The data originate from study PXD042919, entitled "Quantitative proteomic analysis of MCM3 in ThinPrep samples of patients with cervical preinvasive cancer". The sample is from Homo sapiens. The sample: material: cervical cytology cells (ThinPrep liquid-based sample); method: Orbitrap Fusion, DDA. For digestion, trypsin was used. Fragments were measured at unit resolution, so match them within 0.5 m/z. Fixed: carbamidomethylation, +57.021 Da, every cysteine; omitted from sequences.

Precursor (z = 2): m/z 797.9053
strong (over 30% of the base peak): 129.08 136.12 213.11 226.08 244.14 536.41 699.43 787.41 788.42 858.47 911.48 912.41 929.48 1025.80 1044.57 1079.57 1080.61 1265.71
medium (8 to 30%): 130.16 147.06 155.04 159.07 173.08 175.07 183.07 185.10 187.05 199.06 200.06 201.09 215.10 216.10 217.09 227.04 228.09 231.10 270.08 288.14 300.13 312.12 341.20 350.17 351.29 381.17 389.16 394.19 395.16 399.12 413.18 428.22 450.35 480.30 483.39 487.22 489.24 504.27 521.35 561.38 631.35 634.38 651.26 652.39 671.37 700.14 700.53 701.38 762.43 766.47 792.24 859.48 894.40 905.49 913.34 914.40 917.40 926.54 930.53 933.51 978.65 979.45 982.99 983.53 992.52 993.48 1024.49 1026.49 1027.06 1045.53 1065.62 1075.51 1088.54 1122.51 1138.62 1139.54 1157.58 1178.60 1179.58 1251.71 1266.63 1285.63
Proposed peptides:
1. ESISVSSE(+14.02)QLAQFR: tentative
Fragment annotation: 175.07: y1, 199.06: b2-H2O, 217.09: b2, 312.12: b3-H2O, 389.16: a4, 399.12: b4-H2O, 450.35: y3, 504.27: y4-NH3, 521.35: y4, 634.38: y5, 762.43: y6, 905.49: y7, 992.52: y8, 993.48: y8 isotope, 1079.57: y9, 1080.61: y9 isotope, 1178.60: y10, 1265.71: y11, 1266.63: y11 isotope